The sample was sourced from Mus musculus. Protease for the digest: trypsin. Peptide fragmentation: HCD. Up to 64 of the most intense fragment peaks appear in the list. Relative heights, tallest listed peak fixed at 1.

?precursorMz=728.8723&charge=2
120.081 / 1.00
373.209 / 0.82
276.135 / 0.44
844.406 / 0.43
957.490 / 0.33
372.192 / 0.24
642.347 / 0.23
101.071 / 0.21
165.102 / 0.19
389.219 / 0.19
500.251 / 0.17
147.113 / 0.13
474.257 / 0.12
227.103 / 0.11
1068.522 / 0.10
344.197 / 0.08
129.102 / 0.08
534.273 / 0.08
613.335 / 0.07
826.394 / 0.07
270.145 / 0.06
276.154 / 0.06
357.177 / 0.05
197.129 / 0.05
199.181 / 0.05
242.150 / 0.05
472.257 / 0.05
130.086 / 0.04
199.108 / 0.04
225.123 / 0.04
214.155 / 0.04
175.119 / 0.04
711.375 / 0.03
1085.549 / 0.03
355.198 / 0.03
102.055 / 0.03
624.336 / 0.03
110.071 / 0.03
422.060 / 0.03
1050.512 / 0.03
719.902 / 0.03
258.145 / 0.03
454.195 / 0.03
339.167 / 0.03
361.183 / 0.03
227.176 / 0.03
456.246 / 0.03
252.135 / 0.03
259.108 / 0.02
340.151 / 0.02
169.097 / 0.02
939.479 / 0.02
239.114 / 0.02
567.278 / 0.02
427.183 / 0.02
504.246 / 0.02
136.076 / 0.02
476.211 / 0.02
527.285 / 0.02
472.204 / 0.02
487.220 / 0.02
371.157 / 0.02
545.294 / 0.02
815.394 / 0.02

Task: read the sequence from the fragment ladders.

The precursor's neutral mass is 1455.730 Da, given m/z 728.8723 and charge 2+.

Beginning at water plus a proton (19.018), read the y ions from the C-terminus:
y1 147.113: +128.095 = K
y2 276.154: +129.041 = E
y3 373.209: +97.055 = P
y4 474.257: +101.048 = T
y5 545.294: +71.037 = A
y6 642.347: +97.053 = P
y8 844.406: +202.059 = a mass that would fit A + M, or D + S
y9 957.490: +113.084 = L/I
y10 1085.549: +128.059 = Q
End of the y ladder to MH+: 371.19 = residues not identified by this step

The b series goes from the N-terminus, and its starting value is a proton (1.007):
b 225.123: +224.116 = residues not identified by this step
b 372.192: +147.069 = F
b 500.251: +128.059 = Q
b 613.335: +113.084 = L/I
b 815.394: +202.059 = a mass that would fit A + M, or D + S

From these steps alone: {224.116}FQL{202.059}PATPEK. Read L as L or I.

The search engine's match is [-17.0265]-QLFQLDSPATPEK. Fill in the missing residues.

[-17.0265]-QL weighs 224.116, for the gap of 224.116.
DS weighs 202.059, for the gap of 202.059.
Total: 1455.725 Da calculated, 1455.730 Da from the precursor.

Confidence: almost certain
Identified fragments: 120.081 imm(F); 373.209 y3; 276.135 int FQ; 844.406 y8; 957.490 y9; 372.192 b3; 642.347 y6; 101.071 imm(Q); 389.219 int LFQ; 500.251 b4; 147.113 y1; 474.257 y4; 227.103 int PE; 1068.522 y10-NH3; 344.197 a3; 129.102 y1-H2O; 534.273 y10-H2O++; 613.335 b5; 826.394 y8-H2O; 270.145 int PAT; 276.154 y2; 357.177 int QLD; 197.129 a2; 242.150 int QL; 472.257 a4; 130.086 y1-NH3; 199.108 int TP; 225.123 b2; 214.155 int QL-CO; 711.375 y7-H2O; 1085.549 y10; 355.198 y3-H2O; 102.055 imm(E); 624.336 y6-H2O; 258.145 y2-H2O; 456.246 y4-H2O; 252.135 int PAT-H2O; 169.097 int PA; 939.479 y9-H2O; 504.246 int FQLD; 527.285 y5-H2O; 371.157 int DSPA; 545.294 y5; 815.394 b7